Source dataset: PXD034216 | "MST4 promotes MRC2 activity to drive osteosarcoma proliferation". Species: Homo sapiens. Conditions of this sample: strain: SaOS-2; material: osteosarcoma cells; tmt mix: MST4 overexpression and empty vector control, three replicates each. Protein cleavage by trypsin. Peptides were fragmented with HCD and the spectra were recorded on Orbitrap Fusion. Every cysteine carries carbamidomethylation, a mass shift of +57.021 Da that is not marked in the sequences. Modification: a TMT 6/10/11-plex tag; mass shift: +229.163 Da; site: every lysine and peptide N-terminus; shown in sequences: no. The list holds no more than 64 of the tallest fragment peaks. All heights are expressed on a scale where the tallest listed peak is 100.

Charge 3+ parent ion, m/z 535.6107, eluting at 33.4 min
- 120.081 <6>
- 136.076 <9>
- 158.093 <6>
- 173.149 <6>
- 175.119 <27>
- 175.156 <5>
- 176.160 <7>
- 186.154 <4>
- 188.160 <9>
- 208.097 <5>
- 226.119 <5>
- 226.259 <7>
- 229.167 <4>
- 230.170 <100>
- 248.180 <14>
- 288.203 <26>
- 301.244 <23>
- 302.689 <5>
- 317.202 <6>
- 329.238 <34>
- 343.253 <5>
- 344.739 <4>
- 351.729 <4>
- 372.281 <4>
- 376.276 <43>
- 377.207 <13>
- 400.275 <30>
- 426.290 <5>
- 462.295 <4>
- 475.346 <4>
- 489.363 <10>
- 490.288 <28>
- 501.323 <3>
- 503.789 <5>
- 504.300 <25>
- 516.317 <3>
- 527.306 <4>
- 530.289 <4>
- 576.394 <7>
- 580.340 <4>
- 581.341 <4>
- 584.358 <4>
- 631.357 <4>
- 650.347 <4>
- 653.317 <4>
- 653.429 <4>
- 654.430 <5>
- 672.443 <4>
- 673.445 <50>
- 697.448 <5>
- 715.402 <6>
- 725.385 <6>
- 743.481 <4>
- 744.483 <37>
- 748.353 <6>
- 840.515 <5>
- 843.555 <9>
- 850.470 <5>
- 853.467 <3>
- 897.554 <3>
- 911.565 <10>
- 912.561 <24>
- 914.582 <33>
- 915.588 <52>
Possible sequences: {"M(+15.99)LPQAATEDDIR": 0.90}
Modified residues: oxidation on M1; Chemical formula: C64[13C]4H114N17[15N]O24S; Calculated mass: 1603.8079 Da; Precursor mass error: +1.5 ppm; Cleavages seen: 6 of 11; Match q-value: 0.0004; Observed mass: 1603.810 Da; Order taken from the database: P3-Q4, T7-D10
Interpreted peaks:
y1 175.119
y2 288.203
y6 748.353
b1 377.207
b2 490.288
b4 715.402
y1-NH3 158.093
b2-CH4SO 426.290
a2 462.295
whole tag 230.170